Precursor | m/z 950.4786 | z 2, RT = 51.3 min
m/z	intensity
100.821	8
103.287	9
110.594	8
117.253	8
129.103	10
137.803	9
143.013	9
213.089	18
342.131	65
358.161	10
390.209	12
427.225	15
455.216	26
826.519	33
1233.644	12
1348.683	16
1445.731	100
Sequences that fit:
1. PDELPDDEYPLLLGTGR (prob. 0.90)
Modified residues: none; Formula: C84H130N20O30; Calculated mass: 1898.9262 Da; Precursor error: +8.7 ppm; Bond coverage: 7 of 16; Protein: Formate dehydrogenase (DEACI_0613, A0A8S0WMR2); Protein's organism: Acididesulfobacillus acetoxydans; Neutral mass: 1898.943 Da; Specificity: one end was not made by the enzyme
Annotation:
1445.731  y13
342.131  b3
826.519  y8
455.216  b4
213.089  b2
1348.683  y12
1233.644  y11
390.209  y4
358.161  DEL internal

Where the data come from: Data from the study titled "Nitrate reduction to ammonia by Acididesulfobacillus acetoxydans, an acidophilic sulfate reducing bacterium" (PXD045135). In terms of species, the sample is from Acididesulfobacillus acetoxydans. Sample conditions: strain: DSM 29876; material: cells; medium: anoxic basal medium with glycerol and yeast extract; time: mid-exponential phase; treatment: nitrate as electron acceptor (20 mM nitrate). Proteins were cut into peptides with trypsin. How were the spectra acquired? On Orbitrap Exploris 480, using HCD.